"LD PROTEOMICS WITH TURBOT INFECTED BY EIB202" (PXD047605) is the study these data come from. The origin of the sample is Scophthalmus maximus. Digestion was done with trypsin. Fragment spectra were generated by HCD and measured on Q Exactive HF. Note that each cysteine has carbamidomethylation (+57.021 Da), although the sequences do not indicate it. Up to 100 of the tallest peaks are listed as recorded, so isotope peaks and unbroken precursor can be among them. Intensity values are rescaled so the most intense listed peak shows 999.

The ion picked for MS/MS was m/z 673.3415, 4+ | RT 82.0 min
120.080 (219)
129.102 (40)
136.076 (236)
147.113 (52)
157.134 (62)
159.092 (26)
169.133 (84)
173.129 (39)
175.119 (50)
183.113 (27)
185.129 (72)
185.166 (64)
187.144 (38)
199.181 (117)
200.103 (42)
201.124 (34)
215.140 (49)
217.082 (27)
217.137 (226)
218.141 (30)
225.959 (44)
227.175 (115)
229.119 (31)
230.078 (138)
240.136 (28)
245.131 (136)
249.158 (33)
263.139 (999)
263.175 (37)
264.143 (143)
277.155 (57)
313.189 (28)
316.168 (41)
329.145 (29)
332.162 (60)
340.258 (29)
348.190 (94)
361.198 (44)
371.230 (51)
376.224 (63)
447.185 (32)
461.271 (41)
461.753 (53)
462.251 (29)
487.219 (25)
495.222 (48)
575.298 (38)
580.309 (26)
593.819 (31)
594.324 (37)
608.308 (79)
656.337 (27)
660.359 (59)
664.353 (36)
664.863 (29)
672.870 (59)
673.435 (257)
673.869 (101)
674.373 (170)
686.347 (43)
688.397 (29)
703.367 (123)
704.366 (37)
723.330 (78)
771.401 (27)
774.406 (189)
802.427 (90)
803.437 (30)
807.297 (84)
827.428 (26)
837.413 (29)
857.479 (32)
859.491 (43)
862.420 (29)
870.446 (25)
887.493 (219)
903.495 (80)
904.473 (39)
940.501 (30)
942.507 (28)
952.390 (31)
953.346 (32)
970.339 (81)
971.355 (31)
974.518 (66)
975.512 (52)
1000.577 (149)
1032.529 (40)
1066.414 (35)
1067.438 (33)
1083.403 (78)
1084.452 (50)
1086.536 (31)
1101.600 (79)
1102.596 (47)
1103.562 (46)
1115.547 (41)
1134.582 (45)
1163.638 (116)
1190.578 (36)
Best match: ILLLDMATSALDNESEATVQEALDK - 90%
Formula: C114H192N28O44S
Error: +0.0 ppm
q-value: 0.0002
Order not shown by the fragments: L4-E14, E21-D24
Annotated peaks: 147.11 y1; 575.30 y5; 703.37 y6; 802.43 y7; 903.50 y8; 974.52 y9; 1103.56 y10; 1190.58 y11; 227.18 b2; 340.26 b3; 129.10 y1-H2O; 686.35 y6-NH3; 1086.54 y10-NH3; 940.50 b9-H2O; 199.18 a2; 704.37 y6 isotope; 803.44 y7 isotope